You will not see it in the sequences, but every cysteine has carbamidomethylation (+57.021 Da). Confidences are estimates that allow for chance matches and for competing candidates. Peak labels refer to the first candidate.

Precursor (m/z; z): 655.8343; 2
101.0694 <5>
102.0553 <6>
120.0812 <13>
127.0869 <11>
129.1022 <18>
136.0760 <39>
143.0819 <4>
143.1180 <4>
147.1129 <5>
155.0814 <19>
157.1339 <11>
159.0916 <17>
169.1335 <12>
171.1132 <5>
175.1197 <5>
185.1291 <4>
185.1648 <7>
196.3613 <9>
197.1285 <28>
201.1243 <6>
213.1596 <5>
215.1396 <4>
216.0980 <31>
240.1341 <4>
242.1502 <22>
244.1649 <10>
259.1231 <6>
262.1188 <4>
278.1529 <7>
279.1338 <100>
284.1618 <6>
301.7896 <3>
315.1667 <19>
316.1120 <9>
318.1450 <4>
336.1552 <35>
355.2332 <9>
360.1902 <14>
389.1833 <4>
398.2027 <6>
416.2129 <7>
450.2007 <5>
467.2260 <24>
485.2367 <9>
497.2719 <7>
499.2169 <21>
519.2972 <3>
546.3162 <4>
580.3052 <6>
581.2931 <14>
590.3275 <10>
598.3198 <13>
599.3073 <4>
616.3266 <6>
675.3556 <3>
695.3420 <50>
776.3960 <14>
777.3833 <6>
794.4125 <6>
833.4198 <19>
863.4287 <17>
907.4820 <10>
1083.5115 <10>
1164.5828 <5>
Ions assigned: 127.0869 = internal GP-CO | 136.0760 = imm. Y | 155.0814 = internal GP | 169.1335 = internal PV-CO | 197.1285 = internal PV | 201.1243 = internal VT | 216.0980 = b2 | 279.1338 = y2 | 315.1667 = b3 | 318.1450 = y3-H2O | 336.1552 = y3 | 360.1902 = internal PVY | 398.2027 = b4-H2O | 416.2129 = b4 | 485.2367 = b5-H2O | 499.2169 = y4 | 598.3198 = b6-H2O | 599.3073 = b6-NH3 | 616.3266 = b6 | 695.3420 = y6
Proposed peptide: TNVTSIPVYGPY [0.99]
Molecular formula: C61H91N13O19 | Calculated mass: 1309.6554 Da | Mass error: -1.0 ppm | Explained intensity: 54% | Bonds covered: 7 of 11 | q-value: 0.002 | Observed mass: 1309.654 Da

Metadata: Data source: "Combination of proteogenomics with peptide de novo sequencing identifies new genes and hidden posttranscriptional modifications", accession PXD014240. The sample originates from Sordaria macrospora. Conditions of this sample: strain: R19027 (wild type); genotype: wild type; genome: PRJNA391581; material: mycelium; time: 7 days; medium: BMM liquid medium; method: trypsin digestion, pH 8. Proteolysis: trypsin.